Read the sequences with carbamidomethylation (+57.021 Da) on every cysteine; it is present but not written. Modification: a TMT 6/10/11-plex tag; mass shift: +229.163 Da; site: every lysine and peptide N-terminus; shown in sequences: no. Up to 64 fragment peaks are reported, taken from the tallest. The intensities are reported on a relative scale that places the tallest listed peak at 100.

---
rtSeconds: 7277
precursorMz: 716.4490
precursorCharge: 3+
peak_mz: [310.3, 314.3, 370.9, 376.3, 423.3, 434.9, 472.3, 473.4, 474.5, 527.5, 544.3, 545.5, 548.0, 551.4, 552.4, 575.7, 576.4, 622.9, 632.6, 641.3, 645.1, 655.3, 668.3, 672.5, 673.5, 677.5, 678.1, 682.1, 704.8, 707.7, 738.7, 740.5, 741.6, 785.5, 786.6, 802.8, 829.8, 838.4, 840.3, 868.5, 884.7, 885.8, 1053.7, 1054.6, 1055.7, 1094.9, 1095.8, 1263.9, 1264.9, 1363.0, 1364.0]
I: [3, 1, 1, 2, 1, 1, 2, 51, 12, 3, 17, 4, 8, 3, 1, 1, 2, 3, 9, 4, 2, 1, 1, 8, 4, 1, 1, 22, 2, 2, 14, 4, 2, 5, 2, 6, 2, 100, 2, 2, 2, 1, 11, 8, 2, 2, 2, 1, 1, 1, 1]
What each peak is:
| m/z | ion |
|---|---|
| 376.3 | y1 +K |
| 473.4 | y2 +P |
| 544.3 | y3 +A |
| 672.5 | y4 +Q |
| 785.5 | y5 +L |
| 884.7 | y6 +V |
| 1094.9 | y8 +PI |
| 548.0 | y8^2+ |
| 740.5 | b5 |
| 1053.7 | b8 +QGQ |
| 632.6 | b10^2+ +PI |
| 682.1 | b11^2+ +V |
| 738.7 | b12^2+ +L |
| 838.4 | b14^2+ +QA |
| 474.5 | y2 M+1 |
| 545.5 | y3 M+1 |
| 673.5 | y4 M+1 |
| 741.6 | b5 M+1 |
| 786.6 | y5 M+1 |
| 885.8 | y6 M+1 |
| 1054.6 | b8 M+1 |
Proposed sequence: IAQVVQGQPIVLQAPK (prob. 0.99)
Modifications: only the fixed ones; Precursor error: +0.4 ppm; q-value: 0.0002; Organism: Paratrimastix pyriformis; Observed mass: 2146.325 Da

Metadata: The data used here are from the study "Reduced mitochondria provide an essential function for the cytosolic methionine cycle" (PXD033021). Source species: Paratrimastix pyriformis. Sample details: material: cells; tmt channels: differential centrifugation subcellular fractions (LOPIT). Cleavage enzyme: trypsin. Recorded with CID fragmentation (instrument: Orbitrap Fusion). Fragment masses are of low resolution, good to about 0.5 m/z.